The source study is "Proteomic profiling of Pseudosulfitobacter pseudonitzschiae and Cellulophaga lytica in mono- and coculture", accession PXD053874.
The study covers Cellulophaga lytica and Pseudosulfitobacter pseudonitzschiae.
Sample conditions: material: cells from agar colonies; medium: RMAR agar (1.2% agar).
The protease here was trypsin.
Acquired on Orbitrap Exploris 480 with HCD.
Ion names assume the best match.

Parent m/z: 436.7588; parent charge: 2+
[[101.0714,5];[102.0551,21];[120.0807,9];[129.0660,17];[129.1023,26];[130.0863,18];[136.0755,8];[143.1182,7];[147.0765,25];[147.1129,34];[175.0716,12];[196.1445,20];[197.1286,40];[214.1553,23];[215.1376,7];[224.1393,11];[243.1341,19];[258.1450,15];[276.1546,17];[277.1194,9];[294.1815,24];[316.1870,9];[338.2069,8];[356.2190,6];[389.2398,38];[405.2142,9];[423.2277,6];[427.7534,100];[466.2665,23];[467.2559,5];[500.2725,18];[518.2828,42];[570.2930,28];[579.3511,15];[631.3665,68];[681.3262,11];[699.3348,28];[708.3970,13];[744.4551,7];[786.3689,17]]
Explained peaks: 147.1129 [y(1) +K], 276.1546 [y(2) +E], 389.2398 [y(3) +L], 518.2828 [y(4) +E], 631.3665 [y(5) +L], 316.1870 [y(5)++], 744.4551 [y(6) +I], 129.1023 [y(1)-H2O], 130.0863 [y(1)-NH3], 258.1450 [y(2)-H2O], 500.2725 [y(4)-H2O], 224.1393 [b(2)-H2O], 338.2069 [b(3)-NH3], 466.2665 [b(4)-H2O], 579.3511 [b(5)-H2O], 708.3970 [b(6)-H2O], 101.0714 [a(1)], 214.1553 [a(2)], 427.7534 [precursor-H2O++], 215.1376 [int LE-CO], 243.1341 [int LE], 356.2190 [int ILE], 102.0551 [E immonium]
Best candidate: QILELEK 0.50; QLIEIEK 0.50
Mass alone cannot separate the I and L versions.
Observed mass: 871.503 Da
Probably co-isolated: SSEFEFK, charge 2, m/z 437.20; its peaks: 175.0716 [b(2)], 294.1815 [y(2)], 423.2277 [y(3)], 570.2930 [y(4)], 699.3348 [y(5)], 786.3689 [y(6)]